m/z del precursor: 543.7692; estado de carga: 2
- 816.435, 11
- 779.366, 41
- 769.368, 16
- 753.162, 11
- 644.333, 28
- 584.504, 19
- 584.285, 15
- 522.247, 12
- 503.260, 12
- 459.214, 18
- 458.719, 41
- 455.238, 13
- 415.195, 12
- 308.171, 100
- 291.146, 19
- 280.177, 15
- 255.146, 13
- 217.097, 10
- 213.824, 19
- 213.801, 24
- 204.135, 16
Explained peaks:
mz,ion
204.135,y2
280.177,a2
291.146,b2-NH3
308.171,b2
415.195,y4-NH3
455.238,b3
458.719,y8^2+
503.260,y5
584.285,b4
769.368,b6
779.366,y7
Best candidate: K[+42.0106]HFEANNGK, 95%
Mass error: -1.4 ppm | Protein: Leucine--tRNA ligase, cytoplasmic (LARS1, Q9P2J5) | Order not shown by the fragments: A5-N6, G8-K9

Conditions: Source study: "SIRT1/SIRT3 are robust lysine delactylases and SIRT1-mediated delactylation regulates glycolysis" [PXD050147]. The sample was prepared from Homo sapiens. The protease here was trypsin. Which instrument and fragmentation? Q Exactive HF and HCD.